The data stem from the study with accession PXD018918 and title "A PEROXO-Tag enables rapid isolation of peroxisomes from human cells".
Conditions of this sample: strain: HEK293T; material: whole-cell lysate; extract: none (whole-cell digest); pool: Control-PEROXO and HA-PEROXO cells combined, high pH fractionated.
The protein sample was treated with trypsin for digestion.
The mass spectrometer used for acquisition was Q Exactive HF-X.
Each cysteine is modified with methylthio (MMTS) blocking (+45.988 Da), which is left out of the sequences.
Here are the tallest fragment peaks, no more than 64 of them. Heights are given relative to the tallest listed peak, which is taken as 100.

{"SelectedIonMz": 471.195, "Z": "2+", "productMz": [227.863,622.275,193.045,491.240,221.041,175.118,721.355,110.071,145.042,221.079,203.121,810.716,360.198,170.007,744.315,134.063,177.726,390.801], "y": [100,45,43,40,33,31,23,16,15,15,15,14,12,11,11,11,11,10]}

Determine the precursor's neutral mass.
940.375 Da, obtained as 2 × (m/z − 1.00728).

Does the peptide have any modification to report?
No, none to report.

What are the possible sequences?
#1 ACVMMQGR | 0.99

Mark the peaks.
175.12 y_1, 193.05 a_2, 221.04 b_2, 360.20 y_3, 491.24 y_4, 622.28 y_5, 721.36 y_6

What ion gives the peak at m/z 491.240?
Peak m/z 491.240 -> y_4: the last 4 residues (MQGR), charge 1+.

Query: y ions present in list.
y1, y3, y4, y5 and y6.

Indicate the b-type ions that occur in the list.
b2.

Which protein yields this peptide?
Purine nucleoside phosphorylase (PNP, P00491), residues 77 to 84.